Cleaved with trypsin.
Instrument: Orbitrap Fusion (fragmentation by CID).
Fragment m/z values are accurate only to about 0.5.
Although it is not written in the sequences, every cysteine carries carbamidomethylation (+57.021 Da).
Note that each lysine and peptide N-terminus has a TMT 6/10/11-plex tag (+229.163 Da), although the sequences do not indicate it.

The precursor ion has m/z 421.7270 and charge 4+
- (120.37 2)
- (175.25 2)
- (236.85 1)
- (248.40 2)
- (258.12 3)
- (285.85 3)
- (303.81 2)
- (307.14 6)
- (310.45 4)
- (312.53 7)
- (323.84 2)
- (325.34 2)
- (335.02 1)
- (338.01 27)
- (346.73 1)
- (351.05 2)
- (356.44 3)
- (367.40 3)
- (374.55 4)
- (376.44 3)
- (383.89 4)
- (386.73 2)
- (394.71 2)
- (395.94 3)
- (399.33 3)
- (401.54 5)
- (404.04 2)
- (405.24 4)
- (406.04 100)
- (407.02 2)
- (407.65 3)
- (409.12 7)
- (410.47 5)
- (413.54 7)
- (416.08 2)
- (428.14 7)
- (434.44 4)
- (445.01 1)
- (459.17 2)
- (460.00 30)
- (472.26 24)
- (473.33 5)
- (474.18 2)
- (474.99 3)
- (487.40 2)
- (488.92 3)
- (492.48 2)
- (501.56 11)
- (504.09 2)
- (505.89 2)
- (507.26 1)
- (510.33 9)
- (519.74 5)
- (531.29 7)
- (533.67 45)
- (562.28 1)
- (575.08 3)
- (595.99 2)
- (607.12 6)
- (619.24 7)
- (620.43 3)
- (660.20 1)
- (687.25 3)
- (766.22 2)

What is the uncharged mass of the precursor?
1682.879 Da = 4 × (m/z − 1.00728).

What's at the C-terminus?
R = arginine.

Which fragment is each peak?
175.25 y1 +R | 472.26 y3 +CH | 619.24 y4 +F | 383.89 y5++ +F | 505.89 y7++ +PM(+15.99) | 338.01 b2++ +SK | 460.00 b4++ +PM(+15.99) | 533.67 b5++ +F | 473.33 y3 13C | 620.43 y4 13C

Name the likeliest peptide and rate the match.
SKPM(+15.99)FFCHR
P(correct): 99%

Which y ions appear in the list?
y1, y3, y4, y5 and y7.